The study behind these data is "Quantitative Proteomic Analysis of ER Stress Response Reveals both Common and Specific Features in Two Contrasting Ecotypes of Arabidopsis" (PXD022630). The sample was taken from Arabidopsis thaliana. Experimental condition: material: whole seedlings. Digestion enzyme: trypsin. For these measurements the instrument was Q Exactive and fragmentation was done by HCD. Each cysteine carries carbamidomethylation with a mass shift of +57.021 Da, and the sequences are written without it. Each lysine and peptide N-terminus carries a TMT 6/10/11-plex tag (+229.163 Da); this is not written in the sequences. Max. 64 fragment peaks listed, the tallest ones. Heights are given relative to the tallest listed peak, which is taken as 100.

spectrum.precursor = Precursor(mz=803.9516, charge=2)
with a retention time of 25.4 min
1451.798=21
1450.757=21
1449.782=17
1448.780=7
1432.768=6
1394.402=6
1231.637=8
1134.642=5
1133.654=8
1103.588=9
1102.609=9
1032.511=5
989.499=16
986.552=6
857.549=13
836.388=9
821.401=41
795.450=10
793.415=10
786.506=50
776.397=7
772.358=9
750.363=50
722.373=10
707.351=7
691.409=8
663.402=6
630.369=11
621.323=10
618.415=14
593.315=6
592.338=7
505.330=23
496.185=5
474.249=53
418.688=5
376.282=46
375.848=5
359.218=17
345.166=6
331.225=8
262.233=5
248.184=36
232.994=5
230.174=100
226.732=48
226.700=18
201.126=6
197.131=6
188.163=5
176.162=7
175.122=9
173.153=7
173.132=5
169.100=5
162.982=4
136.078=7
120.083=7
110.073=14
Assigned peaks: imm. F at 120.083 | internal-AP at 169.100 | tag ion at 230.174 | a1 at 331.225 | b1 at 359.218 | y1 at 376.282 | b2 at 474.249 | y2 at 505.330 | a3 at 593.315 | y3 at 618.415 | b3 at 621.323 | a4 at 722.373 | b4 at 750.363 | y5 at 786.506 | a5 at 793.415 | p-NH3++ at 795.450 | b5 at 821.401 | y6 at 857.549 | b7 at 989.499 | b8 at 1102.609 | y8 at 1133.654 | y8 isotope at 1134.642 | b9 at 1231.637
Sequence: EDFEAPAIEK
How sure: confident, 99%
PTMs: only the fixed ones
Chemical formula: C67[13C]8H117N13[15N]2O23
Precursor error: +14.3 ppm
Explained intensity: 59%
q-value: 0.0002
Order taken from the database: P6-A7